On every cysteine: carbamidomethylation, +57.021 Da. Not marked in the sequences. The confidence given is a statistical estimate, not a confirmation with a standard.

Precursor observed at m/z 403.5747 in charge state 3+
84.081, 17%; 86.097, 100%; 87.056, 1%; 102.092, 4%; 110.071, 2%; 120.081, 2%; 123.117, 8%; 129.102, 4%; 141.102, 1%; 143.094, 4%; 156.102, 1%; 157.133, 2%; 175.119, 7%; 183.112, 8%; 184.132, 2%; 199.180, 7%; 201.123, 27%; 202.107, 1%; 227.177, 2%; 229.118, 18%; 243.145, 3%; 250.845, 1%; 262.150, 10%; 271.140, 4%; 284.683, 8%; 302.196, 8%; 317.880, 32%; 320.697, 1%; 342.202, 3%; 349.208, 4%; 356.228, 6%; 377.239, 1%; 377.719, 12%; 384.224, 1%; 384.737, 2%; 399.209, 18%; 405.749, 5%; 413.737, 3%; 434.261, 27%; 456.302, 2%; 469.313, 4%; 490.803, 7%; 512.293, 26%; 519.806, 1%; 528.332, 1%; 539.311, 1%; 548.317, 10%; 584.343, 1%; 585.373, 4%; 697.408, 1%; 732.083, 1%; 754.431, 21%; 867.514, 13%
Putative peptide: LDILK[GG]IHSR
Confidence: 0.99
Not ruled out: none
Modifications: a diglycine remnant of ubiquitin on K5; Chemical formula: C53H93N17O15; Calculated monoisotopic mass: 1207.7037 Da; Bond coverage: 8 of 8; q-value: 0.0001; Source protein: 26S proteasome regulatory subunit 8 (Psmc5, P62196); Observed mass: 1207.702 Da
Assignments:
  86.10 L/I immonium
  110.07 H immonium
  175.12 y1
  199.18 IL-CO internal
  201.12 a2
  227.18 IL internal
  229.12 b2
  262.15 y2
  342.20 b3
  356.23 LK[GG] internal
  377.72 y5^2
  399.21 y3
  434.26 y6^2
  469.31 ILK[GG] internal
  490.80 y7^2
  512.29 y4
  539.31 y8-H2O^2
  548.32 y8^2
  584.34 DILK[GG] internal
  754.43 y5
  867.51 y6

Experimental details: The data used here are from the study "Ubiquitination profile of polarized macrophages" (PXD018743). The sample comes from Mus musculus. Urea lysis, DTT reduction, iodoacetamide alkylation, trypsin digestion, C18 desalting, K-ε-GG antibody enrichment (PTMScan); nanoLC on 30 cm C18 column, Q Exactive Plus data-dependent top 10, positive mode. Experimental condition: material: macrophages; treatment: vehicle (PBS); extract: K-ε-GG ubiquitin remnant peptide enrichment. Protease used: trypsin. Fragmentation used: HCD.